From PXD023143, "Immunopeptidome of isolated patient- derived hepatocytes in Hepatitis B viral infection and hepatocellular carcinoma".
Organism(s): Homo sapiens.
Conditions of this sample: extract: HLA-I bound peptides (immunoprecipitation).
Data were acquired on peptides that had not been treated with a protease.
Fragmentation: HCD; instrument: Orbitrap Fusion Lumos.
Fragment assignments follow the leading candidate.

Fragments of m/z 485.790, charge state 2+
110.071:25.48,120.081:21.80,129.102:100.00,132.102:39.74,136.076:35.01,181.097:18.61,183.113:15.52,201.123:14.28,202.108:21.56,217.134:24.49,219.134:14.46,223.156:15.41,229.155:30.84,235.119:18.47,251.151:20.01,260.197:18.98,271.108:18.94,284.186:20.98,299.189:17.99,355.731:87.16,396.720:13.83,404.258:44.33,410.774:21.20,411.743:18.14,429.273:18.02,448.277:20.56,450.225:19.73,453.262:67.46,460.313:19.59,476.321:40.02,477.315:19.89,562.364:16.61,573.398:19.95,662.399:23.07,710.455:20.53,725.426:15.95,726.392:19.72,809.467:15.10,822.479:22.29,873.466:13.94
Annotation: 132.102 [y1 +L], 260.197 [y2 +K], 460.313 [y4 +VT], 573.398 [y5 +I], 710.455 [y6 +H], 355.731 [y6++], 404.258 [y7++ +P], 110.071 [immonium H], 136.076 [immonium Y]
Proposed sequence: YPHIVTKL
Chance of being right: 0.99
Elemental formula: C47H75N11O11; Explained intensity: 30%; Backbone bonds with an ion: 6 of 7; Organism: Homo sapiens; Neutral mass: 969.565 Da; Stretches of unproven order: V5-T6